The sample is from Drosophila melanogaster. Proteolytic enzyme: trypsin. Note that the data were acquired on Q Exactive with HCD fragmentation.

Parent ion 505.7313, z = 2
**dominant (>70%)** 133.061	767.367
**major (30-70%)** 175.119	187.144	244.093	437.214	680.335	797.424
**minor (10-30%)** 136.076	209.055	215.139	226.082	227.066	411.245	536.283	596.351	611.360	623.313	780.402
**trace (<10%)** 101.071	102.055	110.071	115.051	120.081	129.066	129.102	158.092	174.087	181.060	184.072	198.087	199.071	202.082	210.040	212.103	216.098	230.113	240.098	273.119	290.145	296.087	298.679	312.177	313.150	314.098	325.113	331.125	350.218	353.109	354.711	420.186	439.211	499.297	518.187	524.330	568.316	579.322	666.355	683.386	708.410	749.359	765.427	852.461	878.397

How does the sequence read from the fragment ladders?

The precursor appears at m/z 505.7313 with charge 2+; its neutral mass is 1009.448 Da.

In the y series, reading runs from the C-terminus and begins at water plus a proton (19.018):
y1 175.119: +156.101 = R
y2 290.145: +115.026 = D
y3 437.214: +147.069 = F
y4 536.283: +99.069 = V
y5 623.313: +87.030 = S
y6 680.335: +57.022 = G
y7 767.367: +87.032 = S
Gap from the last y ion to MH+: 243.09 = possibly D + Q, or E + N, or G + W (order not shown)

Starting from a proton (1.007), the b series reads from the N-terminus:
b2 244.093: +243.086 = possibly D + Q, or E + N, or G + W (order not shown)
b3 331.125: +87.032 = S

That gives {243.086}SGSVFDR; these steps do not settle the rest.

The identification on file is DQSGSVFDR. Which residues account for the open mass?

- DQ: calculated 243.086, observed 243.086
The peptide's calculated mass is 1009.446 Da.

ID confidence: secure, 99%
Fragment annotation: 101.071: Q immonium; 120.081: F immonium; 158.092: y(1)-NH3; 175.119: y(1); 216.098: a(2); 226.082: b(2)-H2O; 227.066: b(2)-NH3; 244.093: b(2); 273.119: y(2)-NH3; 290.145: y(2); 314.098: b(3)-NH3; 331.125: b(3); 420.186: y(3)-NH3; 437.214: y(3); 439.211: y(8)-H2O^2; 536.283: y(4); 623.313: y(5); 680.335: y(6); 749.359: y(7)-H2O; 767.367: y(7); 878.397: y(8)-NH3